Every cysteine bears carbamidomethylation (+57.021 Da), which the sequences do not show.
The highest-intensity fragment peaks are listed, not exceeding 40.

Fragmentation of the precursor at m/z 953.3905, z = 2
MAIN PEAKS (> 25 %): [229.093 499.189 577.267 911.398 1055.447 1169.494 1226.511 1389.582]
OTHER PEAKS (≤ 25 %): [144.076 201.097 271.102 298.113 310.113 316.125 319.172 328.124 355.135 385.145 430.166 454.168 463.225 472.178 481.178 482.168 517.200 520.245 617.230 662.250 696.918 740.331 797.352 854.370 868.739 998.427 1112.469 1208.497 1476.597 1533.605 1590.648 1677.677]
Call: GGSGGGYGSGGGSRGGSGGGYGSGG [85%]
Molecular formula: C73H108N28O33
Share of listed intensity explained: 37%
Cleavages seen: 6 of 24
Protein: Keratin, type II cytoskeletal 2 epidermal (Krt2, Q3TTY5)
Measured neutral mass: 1904.766 Da
Interpreted peaks: y13 = 1055.45; y14 = 1112.47; y15 = 1169.49; y16 = 1226.51; y20 = 1590.65; b5 = 316.13; b16 = 1208.50; b5-H2O = 298.11; b6-H2O = 355.14; b9-H2O = 662.25

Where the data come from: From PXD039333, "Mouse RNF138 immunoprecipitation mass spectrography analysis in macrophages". Sample origin: Mus musculus. Conditions of this sample: strain: RAW264.7; material: macrophage cells; extract: co-immunoprecipitate, in-gel tryptic digest. Protein cleavage by trypsin. MS2 spectra: HCD, acquired on Q Exactive HF.